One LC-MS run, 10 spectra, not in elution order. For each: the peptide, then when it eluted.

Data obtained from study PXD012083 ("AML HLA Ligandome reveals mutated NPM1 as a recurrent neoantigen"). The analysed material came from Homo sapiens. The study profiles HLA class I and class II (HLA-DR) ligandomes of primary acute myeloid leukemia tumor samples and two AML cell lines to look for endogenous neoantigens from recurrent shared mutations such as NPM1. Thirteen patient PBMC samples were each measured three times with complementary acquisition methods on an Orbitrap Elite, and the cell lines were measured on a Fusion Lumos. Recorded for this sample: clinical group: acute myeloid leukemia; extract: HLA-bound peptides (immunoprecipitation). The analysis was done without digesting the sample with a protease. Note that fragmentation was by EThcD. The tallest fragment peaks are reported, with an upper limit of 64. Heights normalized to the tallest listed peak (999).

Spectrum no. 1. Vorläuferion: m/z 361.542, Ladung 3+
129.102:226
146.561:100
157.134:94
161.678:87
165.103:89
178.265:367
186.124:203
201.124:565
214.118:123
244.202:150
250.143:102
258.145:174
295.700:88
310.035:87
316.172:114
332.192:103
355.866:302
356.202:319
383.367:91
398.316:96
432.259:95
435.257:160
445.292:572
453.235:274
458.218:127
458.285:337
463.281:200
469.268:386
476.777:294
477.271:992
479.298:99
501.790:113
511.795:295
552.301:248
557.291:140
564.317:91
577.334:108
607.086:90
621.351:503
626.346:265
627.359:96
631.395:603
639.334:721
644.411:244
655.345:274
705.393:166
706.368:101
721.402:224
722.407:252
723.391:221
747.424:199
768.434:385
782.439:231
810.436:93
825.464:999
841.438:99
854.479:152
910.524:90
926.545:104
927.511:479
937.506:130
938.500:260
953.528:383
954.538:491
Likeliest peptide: KLWSVHGQK (secure, 99%)
Labelled peaks:
- 332.192: y3
- 655.345: y6
- 841.438: y7
- 316.172: z3
- 453.235: z4
- 552.301: z5
- 639.334: z6
- 938.500: z8
- 445.292: c3
- 631.395: c5
- 825.464: c7
- 953.528: c8
- 477.271: c8(2+)
- 129.102: y1-18
- 258.145: y2-17
- 937.506: y8-17
- 355.866: p-17(3+)
- 356.202: p-17(3+) isotope
tR = 29.9 min

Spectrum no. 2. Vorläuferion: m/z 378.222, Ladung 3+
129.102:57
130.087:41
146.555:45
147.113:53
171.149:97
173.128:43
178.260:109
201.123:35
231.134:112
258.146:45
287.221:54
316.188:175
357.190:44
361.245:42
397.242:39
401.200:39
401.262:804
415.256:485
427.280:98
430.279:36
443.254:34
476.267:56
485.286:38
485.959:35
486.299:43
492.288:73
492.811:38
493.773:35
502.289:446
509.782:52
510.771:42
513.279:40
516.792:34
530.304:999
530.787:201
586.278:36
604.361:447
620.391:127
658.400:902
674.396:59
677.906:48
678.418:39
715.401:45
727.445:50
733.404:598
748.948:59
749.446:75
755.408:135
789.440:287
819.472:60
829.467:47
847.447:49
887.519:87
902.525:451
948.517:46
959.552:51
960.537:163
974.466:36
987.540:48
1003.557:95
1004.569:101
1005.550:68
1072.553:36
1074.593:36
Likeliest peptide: RLNEKMITK (secure, 99%)
Labelled peaks:
- 147.113: y1
- 361.245: y3
- 492.288: y4
- 476.267: z4
- 604.361: z5
- 733.404: z6
- 847.447: z7
- 960.537: z8
- 513.279: b4
- 443.254: b7(2+)
- 493.773: b8(2+)
- 287.221: c2
- 401.262: c3
- 530.304: c4
- 658.400: c5
- 789.440: c6
- 902.525: c7
- 502.289: c8(2+)
- 129.102: y1-18
- 130.087: y1-17
- 231.134: y2-17
- 485.286: a4
- 258.146: int EK
tR = 25.8 min

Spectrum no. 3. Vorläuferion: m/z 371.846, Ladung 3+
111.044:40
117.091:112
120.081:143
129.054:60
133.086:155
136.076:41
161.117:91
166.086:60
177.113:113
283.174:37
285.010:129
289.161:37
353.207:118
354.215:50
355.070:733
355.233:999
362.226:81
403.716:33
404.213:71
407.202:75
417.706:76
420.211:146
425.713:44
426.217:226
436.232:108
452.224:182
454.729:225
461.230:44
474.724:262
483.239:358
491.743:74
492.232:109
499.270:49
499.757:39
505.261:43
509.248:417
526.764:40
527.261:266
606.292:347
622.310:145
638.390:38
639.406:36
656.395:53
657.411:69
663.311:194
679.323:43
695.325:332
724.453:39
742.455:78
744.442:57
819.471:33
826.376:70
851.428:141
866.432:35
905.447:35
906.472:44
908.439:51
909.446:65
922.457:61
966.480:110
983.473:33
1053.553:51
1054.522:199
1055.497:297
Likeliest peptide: DRYGWRGGF (secure, 99%)
Labelled peaks:
- 166.086: y1
- 436.232: y4
- 622.310: y5
- 679.323: y6
- 499.757: y8(2+)
- 420.211: z4
- 606.292: z5
- 663.311: z6
- 826.376: z7
- 491.743: z8(2+)
- 417.706: b6(2+)
- 474.724: b8(2+)
- 289.161: c2
- 452.224: c3
- 509.248: c4
- 695.325: c5
- 851.428: c6
- 426.217: c6(2+)
- 908.439: c7
- 454.729: c7(2+)
- 483.239: c8(2+)
- 407.202: a3
- 120.081: F immonium
- 136.076: Y immonium
tR = 62.3 min

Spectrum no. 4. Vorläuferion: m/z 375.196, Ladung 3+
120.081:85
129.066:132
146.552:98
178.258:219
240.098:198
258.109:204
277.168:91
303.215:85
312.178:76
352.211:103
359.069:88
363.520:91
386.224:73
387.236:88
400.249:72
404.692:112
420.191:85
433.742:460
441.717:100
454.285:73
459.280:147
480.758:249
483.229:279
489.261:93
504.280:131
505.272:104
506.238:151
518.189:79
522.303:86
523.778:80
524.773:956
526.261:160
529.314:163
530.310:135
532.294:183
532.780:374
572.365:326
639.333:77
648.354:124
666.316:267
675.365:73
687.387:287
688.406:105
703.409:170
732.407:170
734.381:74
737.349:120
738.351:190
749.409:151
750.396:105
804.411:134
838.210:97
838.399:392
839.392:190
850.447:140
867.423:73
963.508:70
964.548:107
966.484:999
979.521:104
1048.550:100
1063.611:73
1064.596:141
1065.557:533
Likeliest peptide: EQYDLATKR (secure, 99%)
Labelled peaks:
- 303.215: y2
- 703.409: y6
- 352.211: y6(2+)
- 433.742: y7(2+)
- 459.280: z4
- 572.365: z5
- 687.387: z6
- 850.447: z7
- 258.109: b2
- 666.316: c5
- 737.349: c6
- 838.399: c7
- 966.484: c8
- 387.236: y3-17
- 489.261: y8-17(2+)
- 979.521: z8+1
- 240.098: b2-18
- 518.189: b4-18
tR = 31.9 min

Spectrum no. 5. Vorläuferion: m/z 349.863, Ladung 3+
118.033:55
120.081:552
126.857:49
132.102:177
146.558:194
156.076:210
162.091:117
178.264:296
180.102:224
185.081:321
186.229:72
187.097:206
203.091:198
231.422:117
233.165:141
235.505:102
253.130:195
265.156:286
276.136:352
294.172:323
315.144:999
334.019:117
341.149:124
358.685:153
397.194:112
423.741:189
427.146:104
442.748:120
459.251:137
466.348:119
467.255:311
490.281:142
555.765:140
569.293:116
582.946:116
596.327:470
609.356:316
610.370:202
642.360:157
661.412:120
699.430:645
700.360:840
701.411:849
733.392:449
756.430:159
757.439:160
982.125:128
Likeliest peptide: FQFRHLSL (secure, 99%)
Labelled peaks:
- 132.102: y1
- 609.356: z5
- 756.430: z6
- 442.748: z7(2+)
- 276.136: b2
- 358.685: b5(2+)
- 596.327: c4
- 733.392: c5
- 423.741: c6(2+)
- 467.255: c7(2+)
- 610.370: z5+1
- 757.439: z6+1
- 569.293: int QFRH
- 120.081: F immonium
tR = 73.2 min

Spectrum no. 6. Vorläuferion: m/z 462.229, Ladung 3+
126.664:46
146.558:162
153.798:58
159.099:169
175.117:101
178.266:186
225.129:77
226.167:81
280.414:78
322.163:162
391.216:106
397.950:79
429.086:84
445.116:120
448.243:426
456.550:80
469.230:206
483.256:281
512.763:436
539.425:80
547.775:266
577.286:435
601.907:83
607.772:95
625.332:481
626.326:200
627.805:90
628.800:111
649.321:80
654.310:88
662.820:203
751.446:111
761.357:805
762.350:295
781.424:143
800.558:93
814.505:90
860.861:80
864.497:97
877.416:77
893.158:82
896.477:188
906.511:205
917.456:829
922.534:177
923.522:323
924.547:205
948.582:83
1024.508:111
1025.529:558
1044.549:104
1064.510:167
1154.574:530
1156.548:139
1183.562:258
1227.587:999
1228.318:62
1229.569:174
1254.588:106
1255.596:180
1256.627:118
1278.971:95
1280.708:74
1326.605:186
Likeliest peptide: NTEENRRFYR (secure, 99%)
Labelled peaks:
- 175.117: y1
- 159.099: z1
- 322.163: z2
- 469.230: z3
- 625.332: z4
- 781.424: z5
- 391.216: z5(2+)
- 448.243: z6(2+)
- 1024.508: z7
- 512.763: z7(2+)
- 577.286: z8(2+)
- 1254.588: z9
- 627.805: z9(2+)
- 761.357: c6
- 917.456: c7
- 1064.510: c8
- 1227.587: c9
- 896.477: z6+1
- 1025.529: z7+1
- 456.550: p-17(3+)
tR = 24.8 min

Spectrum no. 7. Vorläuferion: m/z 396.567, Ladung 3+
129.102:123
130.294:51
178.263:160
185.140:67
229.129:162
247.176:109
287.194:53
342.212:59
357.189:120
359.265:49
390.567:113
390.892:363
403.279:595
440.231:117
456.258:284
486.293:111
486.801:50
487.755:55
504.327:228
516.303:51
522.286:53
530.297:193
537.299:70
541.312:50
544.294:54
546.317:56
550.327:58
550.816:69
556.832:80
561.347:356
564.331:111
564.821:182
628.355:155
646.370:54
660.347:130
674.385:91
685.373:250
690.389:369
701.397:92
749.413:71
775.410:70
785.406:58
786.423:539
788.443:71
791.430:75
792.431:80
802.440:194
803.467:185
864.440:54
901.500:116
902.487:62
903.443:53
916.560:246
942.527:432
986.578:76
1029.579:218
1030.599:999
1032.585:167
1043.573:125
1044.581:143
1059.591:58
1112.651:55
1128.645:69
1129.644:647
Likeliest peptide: KTRTGELINR (secure, 99%)
Labelled peaks:
- 701.397: y6
- 802.440: y7
- 1059.591: y9
- 530.297: y9(2+)
- 628.355: z5
- 685.373: z6
- 786.423: z7
- 942.527: z8
- 1043.573: z9
- 522.286: z9(2+)
- 247.176: c2
- 403.279: c3
- 504.327: c4
- 561.347: c5
- 690.389: c6
- 803.467: c7
- 916.560: c8
- 1030.599: c9
- 785.406: y7-17
- 1044.581: z9+1
- 390.567: p-18(3+)
- 390.892: p-17(3+)
tR = 21.0 min

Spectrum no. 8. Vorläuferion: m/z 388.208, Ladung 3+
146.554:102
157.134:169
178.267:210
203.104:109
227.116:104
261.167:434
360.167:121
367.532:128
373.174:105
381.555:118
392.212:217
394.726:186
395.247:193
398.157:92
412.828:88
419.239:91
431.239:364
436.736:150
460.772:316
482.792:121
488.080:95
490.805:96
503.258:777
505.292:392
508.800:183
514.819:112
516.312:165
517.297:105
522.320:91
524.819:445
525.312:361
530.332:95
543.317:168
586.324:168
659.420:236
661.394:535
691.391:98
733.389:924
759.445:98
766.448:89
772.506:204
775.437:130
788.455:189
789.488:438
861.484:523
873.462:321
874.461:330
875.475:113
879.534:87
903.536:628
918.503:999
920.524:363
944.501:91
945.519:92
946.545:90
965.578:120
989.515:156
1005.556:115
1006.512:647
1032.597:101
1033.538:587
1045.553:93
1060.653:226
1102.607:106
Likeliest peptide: TTATPPFKGDK (secure, 99%)
Labelled peaks:
- 691.391: y6
- 394.726: y7(2+)
- 431.239: z4
- 873.462: z8
- 944.501: z9
- 1045.553: z10
- 203.104: b2
- 392.212: c4
- 586.324: c6
- 733.389: c7
- 861.484: c8
- 918.503: c9
- 1033.538: c10
- 436.736: y8-17(2+)
- 874.461: z8 isotope
tR = 28.6 min

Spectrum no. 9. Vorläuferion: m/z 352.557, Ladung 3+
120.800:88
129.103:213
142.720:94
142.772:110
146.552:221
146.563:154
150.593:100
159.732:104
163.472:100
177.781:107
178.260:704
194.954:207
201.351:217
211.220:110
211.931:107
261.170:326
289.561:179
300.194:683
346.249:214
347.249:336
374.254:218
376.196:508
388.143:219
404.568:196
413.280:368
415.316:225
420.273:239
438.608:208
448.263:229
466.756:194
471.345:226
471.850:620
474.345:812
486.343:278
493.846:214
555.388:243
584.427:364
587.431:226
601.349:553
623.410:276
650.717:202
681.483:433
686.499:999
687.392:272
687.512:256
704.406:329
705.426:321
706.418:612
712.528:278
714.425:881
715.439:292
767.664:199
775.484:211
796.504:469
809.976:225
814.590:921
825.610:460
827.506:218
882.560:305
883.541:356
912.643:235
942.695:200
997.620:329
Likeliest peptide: RSDKPLLVK (secure, 99%)
Labelled peaks:
- 681.483: z6
- 796.504: z7
- 883.541: z8
- 261.170: c2
- 376.196: c3
- 601.349: c5
- 714.425: c6
- 827.506: c7
- 129.103: y1-18
tR = 24.0 min

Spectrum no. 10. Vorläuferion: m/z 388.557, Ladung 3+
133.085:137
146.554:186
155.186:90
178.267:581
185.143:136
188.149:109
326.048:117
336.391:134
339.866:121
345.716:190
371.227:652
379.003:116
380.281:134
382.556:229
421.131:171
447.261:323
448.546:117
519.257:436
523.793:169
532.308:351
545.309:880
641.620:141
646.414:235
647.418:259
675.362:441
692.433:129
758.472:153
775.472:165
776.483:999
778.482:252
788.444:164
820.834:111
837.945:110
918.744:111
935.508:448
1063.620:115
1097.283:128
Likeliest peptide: QPFERLFKV (secure, 99%)
Labelled peaks:
- 646.414: z5
- 775.472: z6
- 523.793: b8(2+)
- 519.257: c4
- 675.362: c5
- 788.444: c6
- 935.508: c7
- 1063.620: c8
- 532.308: c8(2+)
- 382.556: p-18(3+)
tR = 77.0 min